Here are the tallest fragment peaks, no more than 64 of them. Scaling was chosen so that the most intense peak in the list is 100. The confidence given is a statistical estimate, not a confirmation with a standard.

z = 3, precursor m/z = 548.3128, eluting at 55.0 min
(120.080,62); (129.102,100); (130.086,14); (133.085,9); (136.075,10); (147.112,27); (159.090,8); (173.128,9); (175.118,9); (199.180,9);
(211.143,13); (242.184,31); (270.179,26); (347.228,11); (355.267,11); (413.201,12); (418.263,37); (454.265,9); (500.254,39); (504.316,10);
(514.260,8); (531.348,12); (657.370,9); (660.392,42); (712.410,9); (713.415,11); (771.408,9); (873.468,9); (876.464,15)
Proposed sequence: IKLPSLDSEEIASLK
Estimated confidence: high, 99%
PTMs: none | Calculated mass: 1641.9189 Da | Precursor error: -1.4 ppm | Explained intensity: 60% | Backbone bonds with an ion: 9 of 14 | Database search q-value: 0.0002 | Protein match: MIOREX complex component 1 (MRX1, P40050) | Location: 611-625 | Measured neutral mass: 1641.917 Da | Order not fixed by the main ion series: I1-K2, P4-S5, L6-D7, S8-E9, S13-L14
Fragment assignments:
(120.080,62) [?]; (129.102,100) [y1-H2O]; (130.086,14) [y1-NH3]; (133.085,9) [?]; (136.075,10) [?]; (147.112,27) [y1]; (159.090,8) [?]; (173.128,9) [?]; (175.118,9) [?]; (199.180,9) [?];
(211.143,13) [?]; (242.184,31) [b2]; (270.179,26) [b5^2+]; (347.228,11) [y3]; (355.267,11) [b3]; (413.201,12) [internal PSLD]; (418.263,37) [y4]; (454.265,9) [?]; (500.254,39) [?]; (504.316,10) [?];
(514.260,8) [?]; (531.348,12) [y5]; (657.370,9) [?]; (660.392,42) [y6]; (712.410,9) [?]; (713.415,11) [?]; (771.408,9) [y7-H2O]; (873.468,9) [?]; (876.464,15) [y8]

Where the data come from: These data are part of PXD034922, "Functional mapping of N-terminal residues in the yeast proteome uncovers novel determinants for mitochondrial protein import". Source species: Saccharomyces cerevisiae. Protein digestion was performed with trypsin. Tandem mass spectra were obtained on Q Exactive by means of HCD fragmentation.